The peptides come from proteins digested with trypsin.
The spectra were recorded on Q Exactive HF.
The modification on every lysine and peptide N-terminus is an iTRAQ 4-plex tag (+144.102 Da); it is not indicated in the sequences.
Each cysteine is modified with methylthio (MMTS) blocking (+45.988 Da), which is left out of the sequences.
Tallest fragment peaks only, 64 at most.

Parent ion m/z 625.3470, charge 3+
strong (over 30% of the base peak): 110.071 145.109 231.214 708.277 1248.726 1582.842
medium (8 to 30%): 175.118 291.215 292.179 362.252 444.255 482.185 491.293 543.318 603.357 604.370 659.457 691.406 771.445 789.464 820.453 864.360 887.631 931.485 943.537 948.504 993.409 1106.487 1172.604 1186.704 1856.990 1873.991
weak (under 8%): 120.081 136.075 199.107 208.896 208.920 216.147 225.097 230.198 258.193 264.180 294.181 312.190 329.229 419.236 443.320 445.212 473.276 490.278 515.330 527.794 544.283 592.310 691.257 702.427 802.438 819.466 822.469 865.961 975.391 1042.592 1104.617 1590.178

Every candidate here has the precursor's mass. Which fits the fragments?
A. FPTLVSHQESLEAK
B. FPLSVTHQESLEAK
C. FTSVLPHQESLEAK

Option A: FPTLVSHQESLEAK. Matched b and y ions stand at 16 for A, 12 for B and 12 for C.

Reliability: very high
Annotation: 110.071 (imm. H); 120.081 (imm. F); 145.109 (whole tag); 264.180 (a1); 291.215 (y1); 292.179 (b1); 294.181 (y4-NH3++); 312.190 (PTL internal); 362.252 (y2); 473.276 (y3-H2O); 490.278 (b3); 491.293 (y3); 527.794 (b8++); 592.310 (b9++); 603.357 (b4); 604.370 (y4); 691.406 (y5); 702.427 (b5); 771.445 (b6-H2O); 789.464 (b6); 802.438 (y6-H2O); 820.453 (y6); 931.485 (y7-NH3); 948.504 (y7); 1172.604 (y9); 1582.842 (y13)
Probable co-eluting peptide: LEGVPEGCTR (2+, m/z 625.80): 175.118 (y1); 444.255 (b3); 482.185 (y4); 708.277 (y6); 993.409 (y9)